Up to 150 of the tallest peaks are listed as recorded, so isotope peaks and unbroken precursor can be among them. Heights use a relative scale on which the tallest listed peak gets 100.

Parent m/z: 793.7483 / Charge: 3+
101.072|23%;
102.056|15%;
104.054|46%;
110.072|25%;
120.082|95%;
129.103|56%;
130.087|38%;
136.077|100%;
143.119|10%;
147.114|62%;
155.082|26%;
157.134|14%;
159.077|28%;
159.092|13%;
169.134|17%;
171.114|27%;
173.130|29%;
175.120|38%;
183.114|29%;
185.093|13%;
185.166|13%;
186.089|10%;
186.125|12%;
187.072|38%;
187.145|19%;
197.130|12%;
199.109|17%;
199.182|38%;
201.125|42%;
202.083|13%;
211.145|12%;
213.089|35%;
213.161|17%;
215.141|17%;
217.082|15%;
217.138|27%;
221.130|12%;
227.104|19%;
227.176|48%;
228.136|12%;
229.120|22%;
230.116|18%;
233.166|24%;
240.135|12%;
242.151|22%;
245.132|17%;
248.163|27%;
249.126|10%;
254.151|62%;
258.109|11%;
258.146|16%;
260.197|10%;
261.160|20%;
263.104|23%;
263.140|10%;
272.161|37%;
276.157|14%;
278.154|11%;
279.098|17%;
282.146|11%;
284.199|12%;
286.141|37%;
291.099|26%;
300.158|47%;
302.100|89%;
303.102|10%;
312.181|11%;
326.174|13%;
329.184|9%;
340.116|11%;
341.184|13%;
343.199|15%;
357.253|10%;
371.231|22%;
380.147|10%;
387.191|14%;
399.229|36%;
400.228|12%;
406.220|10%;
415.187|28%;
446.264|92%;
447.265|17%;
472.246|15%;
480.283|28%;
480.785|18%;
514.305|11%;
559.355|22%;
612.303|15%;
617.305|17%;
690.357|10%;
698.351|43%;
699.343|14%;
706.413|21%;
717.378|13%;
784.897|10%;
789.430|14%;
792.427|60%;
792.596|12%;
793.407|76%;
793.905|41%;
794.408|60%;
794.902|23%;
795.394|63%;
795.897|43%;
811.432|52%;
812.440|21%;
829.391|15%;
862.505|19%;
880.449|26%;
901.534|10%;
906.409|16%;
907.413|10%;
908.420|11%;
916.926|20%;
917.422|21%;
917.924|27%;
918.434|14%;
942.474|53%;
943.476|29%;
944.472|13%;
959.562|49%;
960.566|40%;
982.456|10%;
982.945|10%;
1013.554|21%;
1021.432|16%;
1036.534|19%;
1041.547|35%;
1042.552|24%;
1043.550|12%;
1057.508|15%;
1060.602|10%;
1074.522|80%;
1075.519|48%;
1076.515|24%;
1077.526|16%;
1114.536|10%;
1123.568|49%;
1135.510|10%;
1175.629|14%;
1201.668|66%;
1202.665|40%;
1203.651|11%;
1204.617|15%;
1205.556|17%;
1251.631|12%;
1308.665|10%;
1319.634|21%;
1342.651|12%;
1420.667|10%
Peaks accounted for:
- y1+, 147.114
- y2+, 248.163
- y4+, 446.264
- y5+, 559.355
- y6+, 706.413
- y8+, 862.505
- y9+, 959.562
- y9++, 480.283
- y10+, 1060.602
- y11+, 1175.629
- y14++, 784.897
- b2+, 201.125
- b4+, 472.246
- b6+, 698.351
- b7+, 811.432
- b7++, 406.220
- b8+, 942.474
- b9+, 1041.547
- b10+, 1204.617
- b11+, 1319.634
- b12+, 1420.667
- y1-H2O+, 129.103
- y1-NH3+, 130.087
- b2-H2O+, 183.114
- b5-H2O++, 276.157
- a2+, 173.130
- a9+, 1013.554
- int(PGV), 254.151
- int(PTT-H2O), 282.146
- int(PTT), 300.158
- int(YDT), 380.147
- int(PGVFL), 514.305
- E immonium, 102.056
- M immonium, 104.054
- F immonium, 120.082
- Y immonium, 136.077
- y4+ iso1, 447.265
- y9++ iso1, 480.785
- b7+ iso1, 812.440
- b8+ iso1, 943.476
- b8+ iso2, 944.472
- y9+ iso1, 960.566
- b9+ iso1, 1042.552
- b9+ iso2, 1043.550
Candidate sequences:
- LSRDPEIMVYDTPGVFLPTTK (almost certain, 99%)
Formula: C108H171N25O33S
Calculated monoisotopic mass: 2378.2192 Da
Share of listed intensity explained: 37%
Bonds covered: 15 of 20
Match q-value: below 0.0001
Observed mass: 2378.223 Da

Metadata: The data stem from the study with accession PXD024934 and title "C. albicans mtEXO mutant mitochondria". Sample from Candida albicans. The sample: material: isolated mitochondria; extract: FASP trypsin digest. Enzymatic digestion was performed using trypsin. Which instrument and fragmentation? LTQ Orbitrap Elite and HCD.